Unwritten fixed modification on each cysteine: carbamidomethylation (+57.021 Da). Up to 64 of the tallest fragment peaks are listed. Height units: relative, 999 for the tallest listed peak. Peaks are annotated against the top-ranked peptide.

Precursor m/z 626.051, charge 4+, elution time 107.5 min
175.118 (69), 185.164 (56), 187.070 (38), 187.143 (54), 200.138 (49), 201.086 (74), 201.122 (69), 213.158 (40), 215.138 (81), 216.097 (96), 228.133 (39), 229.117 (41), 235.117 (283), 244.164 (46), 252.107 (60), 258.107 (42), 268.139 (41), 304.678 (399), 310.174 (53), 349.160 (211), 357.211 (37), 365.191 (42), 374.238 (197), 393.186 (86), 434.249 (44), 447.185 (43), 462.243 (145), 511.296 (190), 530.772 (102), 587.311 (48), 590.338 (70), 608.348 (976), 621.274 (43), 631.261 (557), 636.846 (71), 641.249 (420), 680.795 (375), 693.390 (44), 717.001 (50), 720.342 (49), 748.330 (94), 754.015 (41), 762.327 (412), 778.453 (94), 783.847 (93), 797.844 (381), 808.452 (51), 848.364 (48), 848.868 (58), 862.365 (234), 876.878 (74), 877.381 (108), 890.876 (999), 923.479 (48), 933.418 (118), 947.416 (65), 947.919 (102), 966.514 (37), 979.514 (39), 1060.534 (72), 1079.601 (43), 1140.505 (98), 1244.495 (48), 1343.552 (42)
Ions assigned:
187.070  int. EG
200.138  int. NI-28
201.086  int. AE
228.133  int. NI
235.117  int. PH
252.107  int. HN
258.107  int. AEG
268.139  b2
304.678  y5^2
349.160  int. PHN
357.211  y3-17
365.191  int. HNI
374.238  y3
462.243  int. IPHN
511.296  y4
608.348  y5
621.274  int. DYRW
631.261  b9^2
641.249  b5
680.795  b10^2
762.327  b11^2
778.453  y7
797.844  b12^2
862.365  b13^2
890.876  b14^2
947.416  b15^2
947.919  b15^2 M+1
1244.495  b9-17
1343.552  b10-17
Best match: [-17.0265]-QREEDYRWDVYAEGIPHNIK
Confidence: near certain, 99%
Monoisotopic mass: 2500.1771 Da
Share of listed intensity explained: 75%
Protein match: Arachidonate 12-lipoxygenase, 12R-type-like (LOC115592157, A0A671WZH0)
Location: 141-160
Observed mass: 2500.175 Da

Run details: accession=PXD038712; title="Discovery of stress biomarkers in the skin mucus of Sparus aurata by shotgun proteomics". Sample origin: Sparus aurata. Experimental condition: material: skin mucus; treatment: hypoxia. Digest: trypsin. The peptides were measured on Q Exactive.